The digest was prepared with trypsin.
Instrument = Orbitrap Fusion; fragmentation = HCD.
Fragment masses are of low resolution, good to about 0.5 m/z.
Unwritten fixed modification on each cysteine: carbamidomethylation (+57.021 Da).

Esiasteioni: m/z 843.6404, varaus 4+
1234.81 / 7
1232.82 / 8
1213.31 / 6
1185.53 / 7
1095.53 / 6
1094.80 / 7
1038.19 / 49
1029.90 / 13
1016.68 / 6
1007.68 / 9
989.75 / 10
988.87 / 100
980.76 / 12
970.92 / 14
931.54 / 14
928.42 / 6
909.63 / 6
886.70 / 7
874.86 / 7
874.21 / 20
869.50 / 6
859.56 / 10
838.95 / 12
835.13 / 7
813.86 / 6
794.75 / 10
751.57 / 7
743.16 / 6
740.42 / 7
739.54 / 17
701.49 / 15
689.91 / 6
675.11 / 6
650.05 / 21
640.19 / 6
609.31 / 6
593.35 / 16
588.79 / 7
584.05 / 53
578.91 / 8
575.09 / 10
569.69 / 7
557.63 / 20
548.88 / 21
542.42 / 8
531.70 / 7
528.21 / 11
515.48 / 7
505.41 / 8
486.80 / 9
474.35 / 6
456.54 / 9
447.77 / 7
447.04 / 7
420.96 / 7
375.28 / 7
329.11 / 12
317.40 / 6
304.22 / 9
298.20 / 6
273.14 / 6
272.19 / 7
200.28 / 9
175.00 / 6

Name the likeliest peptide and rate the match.
  DREPQITADSALVNDASSTGFSQGYEGRDER | very strong

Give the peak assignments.
y1 at 175.00, b2 at 272.19, y2 at 304.22, b7^2 at 420.96, b8^2 at 456.54, b10^2 at 557.63, y4 at 575.09, b11-18^2 at 584.05, b5-17 at 609.31, b6 at 739.54, b6 13C at 740.42, y13^2 at 751.57, y14^2 at 794.75, y16^2 at 874.21, y17^2 at 931.54, y18^2 at 988.87, y19^2 at 1038.19, y20^2 at 1094.80, b10-18 at 1095.53

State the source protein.
Amidinotransferase (gatm, A0A1S1P0T0), residues 2 to 32.

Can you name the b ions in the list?
b2, b6, b7, b8 and b10.

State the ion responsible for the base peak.
m/z 988.87 is identified as y18^2, representing the last 18 residues (NDASSTGFSQGYEGRDER), charge 2+.

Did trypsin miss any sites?
2, namely after R2 and R28.